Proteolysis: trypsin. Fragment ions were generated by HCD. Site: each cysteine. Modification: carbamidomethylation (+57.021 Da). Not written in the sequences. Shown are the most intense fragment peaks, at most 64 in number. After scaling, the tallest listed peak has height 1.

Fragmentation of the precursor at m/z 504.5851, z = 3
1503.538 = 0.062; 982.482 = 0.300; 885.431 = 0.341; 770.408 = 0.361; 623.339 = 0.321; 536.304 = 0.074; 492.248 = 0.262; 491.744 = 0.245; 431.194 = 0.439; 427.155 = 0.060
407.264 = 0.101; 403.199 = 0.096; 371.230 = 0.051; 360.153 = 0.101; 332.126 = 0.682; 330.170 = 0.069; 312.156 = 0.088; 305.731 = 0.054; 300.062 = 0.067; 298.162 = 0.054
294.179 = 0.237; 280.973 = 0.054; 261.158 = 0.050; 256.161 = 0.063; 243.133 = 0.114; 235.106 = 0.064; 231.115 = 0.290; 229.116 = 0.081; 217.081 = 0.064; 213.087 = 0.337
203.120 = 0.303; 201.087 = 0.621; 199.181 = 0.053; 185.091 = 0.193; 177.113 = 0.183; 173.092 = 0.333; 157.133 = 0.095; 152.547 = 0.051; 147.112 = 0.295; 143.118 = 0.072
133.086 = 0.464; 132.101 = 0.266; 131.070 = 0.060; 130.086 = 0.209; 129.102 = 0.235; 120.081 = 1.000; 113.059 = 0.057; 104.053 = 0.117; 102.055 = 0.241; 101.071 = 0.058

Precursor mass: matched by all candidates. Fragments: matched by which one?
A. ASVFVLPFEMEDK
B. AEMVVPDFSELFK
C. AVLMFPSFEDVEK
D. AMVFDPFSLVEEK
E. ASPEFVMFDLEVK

Candidate B.

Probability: 99%
Fragment annotation:
102.055 → imm E
104.053 → imm M
120.081 → imm F
129.102 → y1-H2O
130.086 → y1-NH3
147.112 → y1
173.092 → a2
185.091 → internal PD-CO
201.087 → b2
203.120 → internal MV-CO
213.087 → internal PD
217.081 → internal SE
231.115 → internal MV
235.106 → internal FS
243.133 → internal EL
261.158 → internal LF
294.179 → y2
312.156 → internal VPD
332.126 → b3
360.153 → internal PDF
403.199 → a4
407.264 → y3
431.194 → b4
491.744 → y8(2+)
492.248 → y8(2+) M+1
536.304 → y4
623.339 → y5
770.408 → y6
885.431 → y7
982.482 → y8